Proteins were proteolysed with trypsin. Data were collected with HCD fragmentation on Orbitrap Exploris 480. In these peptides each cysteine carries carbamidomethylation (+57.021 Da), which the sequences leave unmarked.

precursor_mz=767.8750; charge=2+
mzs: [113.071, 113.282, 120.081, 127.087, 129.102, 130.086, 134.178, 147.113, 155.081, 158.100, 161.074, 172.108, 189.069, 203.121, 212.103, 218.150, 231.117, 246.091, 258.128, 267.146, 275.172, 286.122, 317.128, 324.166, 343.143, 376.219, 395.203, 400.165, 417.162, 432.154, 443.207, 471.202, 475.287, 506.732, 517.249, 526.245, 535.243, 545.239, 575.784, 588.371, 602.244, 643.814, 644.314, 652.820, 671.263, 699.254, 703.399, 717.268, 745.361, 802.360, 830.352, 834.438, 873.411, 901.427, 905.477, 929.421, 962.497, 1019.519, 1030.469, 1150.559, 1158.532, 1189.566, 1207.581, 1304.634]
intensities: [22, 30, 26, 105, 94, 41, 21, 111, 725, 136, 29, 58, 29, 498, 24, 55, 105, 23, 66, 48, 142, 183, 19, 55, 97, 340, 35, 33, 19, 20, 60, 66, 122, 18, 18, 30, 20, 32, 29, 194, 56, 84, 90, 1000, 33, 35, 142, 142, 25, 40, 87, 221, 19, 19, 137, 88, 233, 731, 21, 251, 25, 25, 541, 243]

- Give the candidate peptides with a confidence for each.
  1. MVPGMGGAMDLVTGAK (prob. 99%)

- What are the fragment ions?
  127.087 -> internal PG-CO; 129.102 -> y1-H2O; 130.086 -> y1-NH3; 147.113 -> y1; 155.081 -> internal PG; 161.074 -> internal GM-CO; 189.069 -> internal GM; 203.121 -> a2; 218.150 -> y2; 231.117 -> b2; 246.091 -> internal GMG; 275.172 -> y3; 286.122 -> internal PGM; 317.128 -> internal MGGA; 343.143 -> internal PGMG; 376.219 -> y4; 400.165 -> internal PGMGG; 471.202 -> internal PGMGGA; 475.287 -> y5; 575.784 -> y12^2; 588.371 -> y6; 643.814 -> y14-H2O^2; 644.314 -> y14-NH3^2; 652.820 -> y14^2; 703.399 -> y7; 834.438 -> y8; 905.477 -> y9; 962.497 -> y10; 1019.519 -> y11; 1150.559 -> y12; 1189.566 -> y13-H2O; 1207.581 -> y13; 1304.634 -> y14

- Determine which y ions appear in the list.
  y1, y2, y3, y4, y5, y6, y7, y8, y9, y10, y11, y12, y13 and y14.

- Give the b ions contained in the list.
  b2.